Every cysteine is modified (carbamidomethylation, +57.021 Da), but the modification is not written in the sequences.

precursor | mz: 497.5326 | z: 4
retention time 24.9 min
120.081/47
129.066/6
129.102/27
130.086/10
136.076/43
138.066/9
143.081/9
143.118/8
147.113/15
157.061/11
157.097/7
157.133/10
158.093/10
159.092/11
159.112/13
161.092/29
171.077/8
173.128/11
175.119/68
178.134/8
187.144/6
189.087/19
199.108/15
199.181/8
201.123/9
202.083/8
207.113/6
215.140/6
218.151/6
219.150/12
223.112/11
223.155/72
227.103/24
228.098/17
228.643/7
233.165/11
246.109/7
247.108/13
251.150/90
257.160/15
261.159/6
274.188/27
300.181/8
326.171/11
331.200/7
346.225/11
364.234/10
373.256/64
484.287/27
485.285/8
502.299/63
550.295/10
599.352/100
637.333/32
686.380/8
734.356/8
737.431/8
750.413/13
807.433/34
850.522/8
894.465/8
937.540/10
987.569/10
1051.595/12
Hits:
#1 HLLLRPQEISNSPEVVR (very high, 99%)
Chemical formula: C87H147N27O26
Monoisotopic mass: 1986.1011 Da
Error: +0.1 ppm
Explained intensity: 55%
Bonds covered: 9 of 16
Fragment assignments:
y5	599.352
b2	251.150
a2	223.155
y1	175.119
y3	373.256
y4	502.299
y4-H2O	484.287
y2	274.188
internal PE	227.103
internal PE-CO	199.108
y2-NH3	257.160
b3-H2O	346.225
internal PEV	326.171
internal IS-CO	173.128
b3	364.234
b8	987.569
y1-NH3	158.093
internal IS	201.123
y6	686.380
y5++	300.181
internal SN	202.083
b8-H2O++	485.285

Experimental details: The protein sample was treated with trypsin for digestion. The measurements used Q Exactive HF as the mass spectrometer and HCD for fragmentation.